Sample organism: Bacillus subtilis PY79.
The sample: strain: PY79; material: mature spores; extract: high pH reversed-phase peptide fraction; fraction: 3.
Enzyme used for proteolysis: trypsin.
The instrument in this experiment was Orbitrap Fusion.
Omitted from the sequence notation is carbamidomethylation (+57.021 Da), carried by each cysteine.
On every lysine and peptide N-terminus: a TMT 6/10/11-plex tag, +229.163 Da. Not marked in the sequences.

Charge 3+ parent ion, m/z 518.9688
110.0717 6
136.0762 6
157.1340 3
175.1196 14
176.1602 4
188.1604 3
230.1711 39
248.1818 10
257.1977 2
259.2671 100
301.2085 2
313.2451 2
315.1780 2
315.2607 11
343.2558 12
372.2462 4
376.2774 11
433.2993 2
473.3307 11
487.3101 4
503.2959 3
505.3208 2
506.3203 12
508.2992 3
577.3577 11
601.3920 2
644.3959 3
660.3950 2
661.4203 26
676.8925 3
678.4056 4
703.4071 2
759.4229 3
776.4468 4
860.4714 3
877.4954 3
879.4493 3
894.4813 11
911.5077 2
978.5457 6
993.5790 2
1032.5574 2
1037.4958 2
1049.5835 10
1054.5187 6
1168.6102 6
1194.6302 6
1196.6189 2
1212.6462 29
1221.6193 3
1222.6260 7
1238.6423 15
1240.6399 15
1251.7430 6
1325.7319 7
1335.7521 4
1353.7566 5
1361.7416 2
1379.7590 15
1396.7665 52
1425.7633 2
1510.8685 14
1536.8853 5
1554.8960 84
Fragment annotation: y1 +R = 175.1196, y3 +KE = 661.4203, y4 +D = 776.4468, y5 +T = 877.4954, y6 +T = 978.5457, y7 +A = 1049.5835, y8 +Y = 1212.6462, b1 +I = 343.2558, b2 +Y = 506.3203, b3 +A = 577.3577, b4 +T = 678.4056, b6 +TD = 894.4813, b7 +K = 1251.7430, y3-NH3 = 644.3959, y4-NH3 = 759.4229, y5-NH3 = 860.4714, y7-NH3 = 1032.5574, y8-H2O = 1194.6302, b4-H2O = 660.3950, a1 = 315.2607, parent = 1554.8960, Y immonium = 136.0762, cleaved tag = 230.1711
First choice: IYATTDKER
ID confidence: 0.99
Also possible: -
Elemental formula: C63[13C]8H117N15[15N]2O21 | Monoisotopic mass: 1553.8819 Da | Mass error: +1.7 ppm | Matched intensity: 47% | Backbone bonds with an ion: 8 of 8 | Organism: Bacillus subtilis | Precursor neutral mass: 1553.885 Da